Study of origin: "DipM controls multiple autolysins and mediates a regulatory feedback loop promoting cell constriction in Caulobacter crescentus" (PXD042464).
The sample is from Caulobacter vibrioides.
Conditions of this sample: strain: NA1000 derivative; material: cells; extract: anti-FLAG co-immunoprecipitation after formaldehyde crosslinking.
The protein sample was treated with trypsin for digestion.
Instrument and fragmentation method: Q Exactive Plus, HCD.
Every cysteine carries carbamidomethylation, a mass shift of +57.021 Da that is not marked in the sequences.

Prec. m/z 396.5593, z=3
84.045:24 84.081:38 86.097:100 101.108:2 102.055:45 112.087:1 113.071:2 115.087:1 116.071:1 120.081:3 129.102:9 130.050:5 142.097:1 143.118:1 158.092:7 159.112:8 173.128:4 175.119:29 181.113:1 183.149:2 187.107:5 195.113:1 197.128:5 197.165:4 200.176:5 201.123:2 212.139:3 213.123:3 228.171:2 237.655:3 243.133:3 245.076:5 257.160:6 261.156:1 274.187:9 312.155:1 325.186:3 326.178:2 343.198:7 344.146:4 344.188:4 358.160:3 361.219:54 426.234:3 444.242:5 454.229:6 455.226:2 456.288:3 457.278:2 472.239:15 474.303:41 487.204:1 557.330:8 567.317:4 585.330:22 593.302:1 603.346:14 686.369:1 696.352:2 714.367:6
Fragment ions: 175.119 y(1) +R, 274.187 y(2) +V, 361.219 y(3) +S, 181.113 y(3) 2+, 474.303 y(4) +L, 237.655 y(4) 2+, 603.346 y(5) +E, 228.171 b(2) +KV, 343.198 b(3) +D, 472.239 b(4) +E, 585.330 b(5) +L, 714.367 b(6) +E, 158.092 y(1)-NH3, 257.160 y(2)-NH3, 456.288 y(4)-H2O, 457.278 y(4)-NH3, 325.186 b(3)-H2O, 454.229 b(4)-H2O, 567.317 b(5)-H2O, 696.352 b(6)-H2O, 101.108 a(1), 200.176 a(2), 444.242 a(4), 557.330 a(5), 686.369 a(6), 159.112 int SV-CO, 173.128 int LS-CO, 187.107 int SV, 201.123 int LS, 243.133 int EL, 245.076 int DE, 344.146 int VDE, 358.160 int DEL, 487.204 int DELE, 84.045 immonium E-H2O, 84.081 immonium K-NH3, 86.097 immonium L/I, 102.055 immonium E, 112.087 immonium R-NH3
Sequences that fit:
  KVDELELSVR (0.99)
Mass error: +0.3 ppm
Backbone bonds with an ion: 8 of 9
Protein's organism: Caulobacter vibrioides
Measured neutral mass: 1186.656 Da